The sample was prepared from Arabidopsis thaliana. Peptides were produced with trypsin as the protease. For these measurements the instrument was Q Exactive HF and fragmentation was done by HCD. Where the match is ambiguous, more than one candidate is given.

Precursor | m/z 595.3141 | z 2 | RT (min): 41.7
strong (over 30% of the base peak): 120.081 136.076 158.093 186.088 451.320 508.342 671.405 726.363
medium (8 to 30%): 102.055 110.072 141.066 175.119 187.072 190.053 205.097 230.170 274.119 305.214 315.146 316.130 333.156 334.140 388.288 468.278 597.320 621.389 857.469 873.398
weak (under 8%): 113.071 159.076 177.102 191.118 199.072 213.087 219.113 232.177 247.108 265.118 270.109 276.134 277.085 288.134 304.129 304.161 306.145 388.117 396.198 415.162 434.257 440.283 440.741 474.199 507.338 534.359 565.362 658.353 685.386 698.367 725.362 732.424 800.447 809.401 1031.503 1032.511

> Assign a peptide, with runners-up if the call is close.
NAFGEYGK(+304.21)
Reliability: very high, 99%

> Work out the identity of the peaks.
Imm-F: 120.081
y2+: 508.342
a2+: 158.093
y1+: 451.320
y3+: 671.405
b2+: 186.088
Imm-Y: 136.076
b3+: 333.156
y5+: 857.469
internal FG: 205.097
tag ion: 305.214
Imm-E: 102.055
internal FGE: 334.140
b3-NH3+: 316.130
internal GE: 187.072
b3-H2O+: 315.146
y4+: 800.447
internal FG-CO: 177.102
internal AF-CO: 191.118
internal AF: 219.113
internal AFG: 276.134
internal GE-CO: 159.076